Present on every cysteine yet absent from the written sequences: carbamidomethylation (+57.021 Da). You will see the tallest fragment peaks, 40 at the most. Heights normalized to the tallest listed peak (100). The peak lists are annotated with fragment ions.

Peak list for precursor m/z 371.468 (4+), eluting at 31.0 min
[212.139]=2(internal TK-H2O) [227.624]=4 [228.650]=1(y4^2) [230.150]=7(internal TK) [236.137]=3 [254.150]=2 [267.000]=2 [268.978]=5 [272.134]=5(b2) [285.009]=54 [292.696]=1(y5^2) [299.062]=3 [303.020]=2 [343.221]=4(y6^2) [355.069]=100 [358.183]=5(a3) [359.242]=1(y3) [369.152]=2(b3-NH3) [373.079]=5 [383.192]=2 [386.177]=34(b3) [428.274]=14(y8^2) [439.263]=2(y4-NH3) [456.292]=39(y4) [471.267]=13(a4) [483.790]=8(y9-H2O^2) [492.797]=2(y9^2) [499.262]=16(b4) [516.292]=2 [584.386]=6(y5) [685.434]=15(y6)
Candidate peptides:
1. RDNIQ[Deamidated]GITKPAIR (moderate)
2. RDNIQGITKPAIR selected as M+1 (very low)
The extra dalton could be deamidation or an isotope peak.
From protein: Histone H4 (H4C1, P62805); Measured neutral mass: 1481.843 Da

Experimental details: Species of origin: Homo sapiens. Sample details: material: exosomes (extracellular vesicles) from AML blasts; clinical group: acute myeloid leukemia; method: LC-MS/MS, Q Exactive. The technique used to fragment the peptides was HCD.